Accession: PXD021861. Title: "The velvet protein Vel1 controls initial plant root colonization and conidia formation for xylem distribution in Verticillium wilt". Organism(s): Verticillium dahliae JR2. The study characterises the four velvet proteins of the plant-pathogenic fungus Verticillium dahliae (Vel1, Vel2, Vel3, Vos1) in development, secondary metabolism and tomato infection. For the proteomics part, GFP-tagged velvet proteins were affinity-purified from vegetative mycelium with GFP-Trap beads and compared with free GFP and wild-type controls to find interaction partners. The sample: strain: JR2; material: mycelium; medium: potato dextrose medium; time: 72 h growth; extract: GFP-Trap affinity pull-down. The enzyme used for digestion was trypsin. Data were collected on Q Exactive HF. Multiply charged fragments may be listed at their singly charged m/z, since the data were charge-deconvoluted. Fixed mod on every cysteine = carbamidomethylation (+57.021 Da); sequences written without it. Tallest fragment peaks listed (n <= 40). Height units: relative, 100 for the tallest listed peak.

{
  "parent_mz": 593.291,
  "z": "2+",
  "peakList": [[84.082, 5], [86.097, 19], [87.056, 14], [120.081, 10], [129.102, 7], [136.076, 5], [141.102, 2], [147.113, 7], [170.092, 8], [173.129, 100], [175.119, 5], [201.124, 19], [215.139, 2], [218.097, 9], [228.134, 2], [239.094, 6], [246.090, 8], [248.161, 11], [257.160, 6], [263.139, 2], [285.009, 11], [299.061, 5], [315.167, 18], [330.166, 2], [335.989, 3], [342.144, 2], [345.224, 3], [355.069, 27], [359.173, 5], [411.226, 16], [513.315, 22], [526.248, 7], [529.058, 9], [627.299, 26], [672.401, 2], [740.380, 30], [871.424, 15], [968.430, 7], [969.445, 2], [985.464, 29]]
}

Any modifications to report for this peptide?
No modification to report.

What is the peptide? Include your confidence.
SLNMLTDYTK (high, 90%)

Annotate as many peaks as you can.
Imm-K-NH3 at 84.082; Imm-L/I at 86.097; Imm-N at 87.056; y1-H2O+ at 129.102; Imm-Y at 136.076; y1+ at 147.113; a2+ at 173.129; b2+ at 201.124; internal LT at 215.139; internal NM-CO at 218.097; internal LN at 228.134; internal NM at 246.090; y2+ at 248.161; b3+ at 315.167; internal LTD at 330.166; internal LNM at 359.173; y3+ at 411.226; y4+ at 526.248; y5+ at 627.299; y6+ at 740.380; y7+ at 871.424; y8+ at 985.464

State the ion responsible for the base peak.
Peak at m/z 173.129, assigned a2+: the first 2 residues (SL), charge 1+, minus CO.

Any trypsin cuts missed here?
Missed cleavages: none.